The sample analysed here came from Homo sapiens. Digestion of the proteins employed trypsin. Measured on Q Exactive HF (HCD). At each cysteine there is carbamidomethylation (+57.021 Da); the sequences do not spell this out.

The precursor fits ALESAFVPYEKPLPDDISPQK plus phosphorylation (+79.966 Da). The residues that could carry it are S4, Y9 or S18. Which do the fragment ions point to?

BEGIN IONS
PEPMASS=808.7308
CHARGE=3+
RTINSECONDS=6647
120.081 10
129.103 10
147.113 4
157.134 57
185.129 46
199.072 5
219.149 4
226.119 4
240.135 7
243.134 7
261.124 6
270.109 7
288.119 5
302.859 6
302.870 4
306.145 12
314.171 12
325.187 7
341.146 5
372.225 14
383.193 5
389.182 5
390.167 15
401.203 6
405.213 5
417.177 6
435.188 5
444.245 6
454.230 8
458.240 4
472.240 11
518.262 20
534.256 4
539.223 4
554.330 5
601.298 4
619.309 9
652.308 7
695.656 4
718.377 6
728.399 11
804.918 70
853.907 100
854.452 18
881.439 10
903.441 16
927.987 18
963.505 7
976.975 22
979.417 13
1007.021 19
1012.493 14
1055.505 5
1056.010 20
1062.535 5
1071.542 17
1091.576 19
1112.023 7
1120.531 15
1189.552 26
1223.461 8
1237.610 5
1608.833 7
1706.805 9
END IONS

The modification lies on S18, hence ALESAFVPYEKPLPDDIS(ph)PQK. There is a fit between y(5) at 652.308, y(8) at 979.417 and y(10) at 1189.552 and S18, and none between y(5) at 652.308, y(8) at 979.417 and y(10) at 1189.552 and Y9. Checked against y(14)^2 at 853.907, y(16)^2 at 976.975 and y(10) at 1189.552: S18 fits, no fit for S4.

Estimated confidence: near certain, 99%
What each peak is: 853.907 is y(14)^2, 804.918 is y(14)-H3PO4^2, 157.134 is a(2), 185.129 is b(2), 1189.552 is y(10), 976.975 is y(16)^2, 1056.010 is y(18)^2, 518.262 is internal PYEK, 1007.021 is y(18)-H3PO4^2, 1091.576 is y(10)-H3PO4, 927.987 is y(16)-H3PO4^2, 854.452 is y(15)-H3PO4^2, 1071.542 is y(19)-H3PO4^2, 903.441 is y(15)^2, 390.167 is internal PYE, 1120.531 is y(19)^2, 1012.493 is y(17)^2, 372.225 is y(3), 979.417 is y(8), 306.145 is internal SAF, 314.171 is b(3), 472.240 is b(5), 728.399 is internal PYEKPL, 120.081 is Imm-F, 881.439 is y(8)-H3PO4, 129.103 is y(1)-H2O, 619.309 is b(6), 1706.805 is y(14), 454.230 is b(5)-H2O, 1112.023 is y(19)-NH3^2, 652.308 is y(5), 243.134 is internal LE, 1608.833 is y(14)-H3PO4, 270.109 is internal ESA-H2O, 963.505 is y(17)-H3PO4^2, 261.124 is internal PY, 444.245 is a(5), 401.203 is b(4), 718.377 is b(7), 383.193 is b(4)-H2O, 405.213 is internal SAFV, 435.188 is internal ESAF, 554.330 is y(5)-H3PO4, 288.119 is internal ESA, 539.223 is y(4), 601.298 is b(6)-H2O, 147.113 is y(1), 226.119 is internal PQ